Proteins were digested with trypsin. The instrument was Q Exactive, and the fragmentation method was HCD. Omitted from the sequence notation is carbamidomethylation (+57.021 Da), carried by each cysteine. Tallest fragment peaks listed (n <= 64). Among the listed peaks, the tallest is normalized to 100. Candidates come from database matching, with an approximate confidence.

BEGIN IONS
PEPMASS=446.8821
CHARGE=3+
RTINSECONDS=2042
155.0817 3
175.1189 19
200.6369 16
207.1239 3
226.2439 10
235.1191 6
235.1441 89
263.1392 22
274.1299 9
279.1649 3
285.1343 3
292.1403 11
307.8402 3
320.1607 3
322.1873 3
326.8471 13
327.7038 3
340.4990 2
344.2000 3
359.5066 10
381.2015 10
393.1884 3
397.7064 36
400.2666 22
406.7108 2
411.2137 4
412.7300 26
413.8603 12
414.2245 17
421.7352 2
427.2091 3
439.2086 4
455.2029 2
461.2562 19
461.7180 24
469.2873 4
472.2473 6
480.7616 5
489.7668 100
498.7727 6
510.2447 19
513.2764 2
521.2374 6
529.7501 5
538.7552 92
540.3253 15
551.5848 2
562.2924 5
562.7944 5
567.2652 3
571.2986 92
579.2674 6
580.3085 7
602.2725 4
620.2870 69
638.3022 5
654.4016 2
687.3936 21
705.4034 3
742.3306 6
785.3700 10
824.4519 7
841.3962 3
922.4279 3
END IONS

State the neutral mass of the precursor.
1337.624 Da. Working: subtract the proton mass 1.00728 from the m/z, then multiply by 3.

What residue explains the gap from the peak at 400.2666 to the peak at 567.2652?
The distance between the peaks is 166.9986, which fits the residue mass of serine (S) with phosphorylation, 166.9984.

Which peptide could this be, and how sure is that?
VYGPHFAS[Phospho]PKR
Certainty: 99%

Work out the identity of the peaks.
ion	m/z
y9-98(2+)	489.7668
y9(2+)	538.7552
y10-98(2+)	571.2986
a2	235.1441
y10(2+)	620.2870
y7-98(2+)	412.7300
y7(2+)	461.7180
y3	400.2666
b2	263.1392
y6-98	687.3936
y8(2+)	510.2447
y1	175.1189
y8-98(2+)	461.2562
precursor-98(3+)	414.2245
y3(2+)	200.6369
y5-98	540.3253
y10(3+)	413.8603
int(GPH)	292.1403
y9(3+)	359.5066
y6	785.3700
y7-98	824.4519
int(PH)	235.1191
y5	638.3022
y9-18(2+)	529.7501
int(GPHF)	439.2086
y4-98	469.2873
b8-98	841.3962
int(GP)	155.0817
int(HF)	285.1343
y4	567.2652
y7	922.4279
int(PH-28)	207.1239
b3	320.1607
y6-98(2+)	344.2000
y6(2+)	393.1884
int(YGPH)	455.2029
y8(3+)	340.4990